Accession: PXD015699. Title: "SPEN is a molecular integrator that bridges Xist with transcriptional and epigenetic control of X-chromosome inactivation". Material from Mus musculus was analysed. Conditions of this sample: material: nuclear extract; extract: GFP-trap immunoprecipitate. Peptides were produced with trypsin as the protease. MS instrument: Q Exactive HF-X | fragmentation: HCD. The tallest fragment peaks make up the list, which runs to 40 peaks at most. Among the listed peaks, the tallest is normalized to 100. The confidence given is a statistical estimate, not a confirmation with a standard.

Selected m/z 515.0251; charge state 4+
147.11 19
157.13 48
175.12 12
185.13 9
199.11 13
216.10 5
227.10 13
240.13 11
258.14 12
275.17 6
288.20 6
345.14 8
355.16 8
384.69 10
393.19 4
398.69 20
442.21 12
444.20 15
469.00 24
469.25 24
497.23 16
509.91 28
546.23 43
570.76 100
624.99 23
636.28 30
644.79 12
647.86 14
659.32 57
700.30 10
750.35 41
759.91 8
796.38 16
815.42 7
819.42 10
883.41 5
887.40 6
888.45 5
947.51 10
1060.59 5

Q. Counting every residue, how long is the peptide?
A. The peptide is 17 residues long.

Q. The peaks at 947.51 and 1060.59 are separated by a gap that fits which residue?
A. With a residue mass of 113.08, leucine or isoleucine (L/I) matches the gap of 113.08.

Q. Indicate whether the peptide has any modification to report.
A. Negative.

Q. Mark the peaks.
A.
157.13: a2
175.12: y1
185.13: b2
288.20: y2
355.16: internal-PEQ
469.00: y15++++
469.25: y15++++ 13C
624.99: y15+++
647.86: y10++
659.32: b6-NH3
759.91: y12++
815.42: y13-NH3++
819.42: y6
888.45: y14++
947.51: y7
1060.59: y8

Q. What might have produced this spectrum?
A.
#1 AIPEQHSPHLKEQHHIR: confident
Probably mixed in: RMEELHSQEMQK (3+), giving y1 147.11, y2 275.17, b4 546.23, y6 750.35, b6 796.38, b7 883.41, y7 887.40